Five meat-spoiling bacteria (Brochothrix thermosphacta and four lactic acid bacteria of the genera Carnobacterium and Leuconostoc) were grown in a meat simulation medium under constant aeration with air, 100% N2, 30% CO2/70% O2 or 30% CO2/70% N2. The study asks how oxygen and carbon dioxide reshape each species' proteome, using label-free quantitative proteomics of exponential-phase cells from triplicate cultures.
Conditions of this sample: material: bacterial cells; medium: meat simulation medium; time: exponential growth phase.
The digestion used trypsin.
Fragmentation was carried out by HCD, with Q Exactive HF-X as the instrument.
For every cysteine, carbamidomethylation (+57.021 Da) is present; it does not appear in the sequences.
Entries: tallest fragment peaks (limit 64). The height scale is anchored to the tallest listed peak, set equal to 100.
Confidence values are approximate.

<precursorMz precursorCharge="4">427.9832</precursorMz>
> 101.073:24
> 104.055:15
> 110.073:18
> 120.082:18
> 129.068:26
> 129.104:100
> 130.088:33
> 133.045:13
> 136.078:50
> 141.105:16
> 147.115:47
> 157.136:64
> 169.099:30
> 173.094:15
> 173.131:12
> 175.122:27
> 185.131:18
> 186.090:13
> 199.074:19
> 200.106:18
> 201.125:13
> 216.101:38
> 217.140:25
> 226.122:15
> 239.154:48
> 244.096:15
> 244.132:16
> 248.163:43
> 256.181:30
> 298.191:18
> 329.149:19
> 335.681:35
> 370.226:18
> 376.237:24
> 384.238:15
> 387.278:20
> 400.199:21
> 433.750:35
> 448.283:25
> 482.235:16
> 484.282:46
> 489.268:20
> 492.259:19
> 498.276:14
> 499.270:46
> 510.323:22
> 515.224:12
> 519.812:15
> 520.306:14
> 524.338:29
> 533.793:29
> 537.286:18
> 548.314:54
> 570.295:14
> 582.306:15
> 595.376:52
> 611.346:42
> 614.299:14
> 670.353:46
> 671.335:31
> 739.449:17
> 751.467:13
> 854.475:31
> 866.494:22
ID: VRQDN[Deamidated]GALDKYSITK
Match probability: 0.99
Modified residues: deamidation on N5
Bonds covered: 12 of 14
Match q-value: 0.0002
From protein: DNA-directed RNA polymerase subunit beta (rpoB, A0AAW8RC42)
Measured neutral mass: 1707.904 Da
Order taken from the database: G6-A7, S12-I13
Annotation:
> 101.073:24 imm(Q)
> 104.055:15 ?
> 110.073:18 ?
> 120.082:18 b2-NH3^2
> 129.068:26 ?
> 129.104:100 y1-H2O
> 130.088:33 y1-NH3
> 133.045:13 ?
> 136.078:50 imm(Y)
> 141.105:16 ?
> 147.115:47 y1
> 157.136:64 ?
> 169.099:30 ?
> 173.094:15 ?
> 173.131:12 ?
> 175.122:27 ?
> 185.131:18 ?
> 186.090:13 ?
> 199.074:19 ?
> 200.106:18 ?
> 201.125:13 ?
> 216.101:38 ?
> 217.140:25 ?
> 226.122:15 ?
> 239.154:48 b2-NH3
> 244.096:15 N[Deamidated]GA internal
> 244.132:16 ?
> 248.163:43 y2
> 256.181:30 b2
> 298.191:18 ?
> 329.149:19 ?
> 335.681:35 ?
> 370.226:18 y6^2
> 376.237:24 ?
> 384.238:15 b3
> 387.278:20 ?
> 400.199:21 RQD internal
> 433.750:35 ?
> 448.283:25 y4
> 482.235:16 ?
> 484.282:46 y8^2
> 489.268:20 ?
> 492.259:19 ?
> 498.276:14 ?
> 499.270:46 b4
> 510.323:22 ?
> 515.224:12 ?
> 519.812:15 ?
> 520.306:14 ?
> 524.338:29 ?
> 533.793:29 ?
> 537.286:18 y14^3
> 548.314:54 y10^2
> 570.295:14 ?
> 582.306:15 ?
> 595.376:52 ?
> 611.346:42 y5
> 614.299:14 b5
> 670.353:46 ?
> 671.335:31 ?
> 739.449:17 y6
> 751.467:13 ?
> 854.475:31 y7
> 866.494:22 ?